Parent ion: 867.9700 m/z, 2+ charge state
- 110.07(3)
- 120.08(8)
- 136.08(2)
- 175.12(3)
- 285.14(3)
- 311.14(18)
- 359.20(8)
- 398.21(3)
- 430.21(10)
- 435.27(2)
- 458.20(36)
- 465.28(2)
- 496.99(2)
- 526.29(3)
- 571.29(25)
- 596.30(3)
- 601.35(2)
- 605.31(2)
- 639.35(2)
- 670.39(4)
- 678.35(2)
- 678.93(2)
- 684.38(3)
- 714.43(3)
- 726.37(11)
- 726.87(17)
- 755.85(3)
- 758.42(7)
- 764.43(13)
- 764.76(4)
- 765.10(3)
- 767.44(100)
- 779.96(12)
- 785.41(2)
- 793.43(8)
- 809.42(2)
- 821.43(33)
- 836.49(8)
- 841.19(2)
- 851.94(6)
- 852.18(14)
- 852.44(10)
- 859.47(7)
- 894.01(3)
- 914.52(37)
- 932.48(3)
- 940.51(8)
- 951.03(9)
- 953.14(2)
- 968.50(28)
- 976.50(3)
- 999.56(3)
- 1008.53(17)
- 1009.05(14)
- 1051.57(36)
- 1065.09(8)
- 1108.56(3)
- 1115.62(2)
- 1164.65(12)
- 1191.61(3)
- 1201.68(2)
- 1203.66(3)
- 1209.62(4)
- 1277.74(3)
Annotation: 175.12 [y1]; 359.20 [y3]; 670.39 [y6]; 767.44 [y7]; 914.52 [y8]; 1051.57 [y9]; 526.29 [y9++]; 1164.65 [y10]; 1277.74 [y11]; 311.14 [b3]; 458.20 [b4]; 571.29 [b5]; 684.38 [b6]; 821.43 [b7]; 968.50 [b8]; 430.21 [a4]; 793.43 [a7]; 940.51 [a8]; 859.47 [precursor-NH3++]; 285.14 [HF internal]; 110.07 [immonium H]; 120.08 [immonium F]
Best match: (-17.03)-QQAFLLHFPPTLPSR
P(correct): 0.99
Competing matches: none
PTMs: cyclisation to pyroglutamate on the N-terminus
Molecular formula: C83H123N21O20
Precursor mass error: +0.1 ppm
Cleavages seen: 9 of 14
Neutral mass: 1733.925 Da
Residues the ladder does not order: Q1-A3, P10-L12, P13-S14

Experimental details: The sample material stems from Homo sapiens. Protein cleavage by trypsin. Fragmentation was carried out by HCD.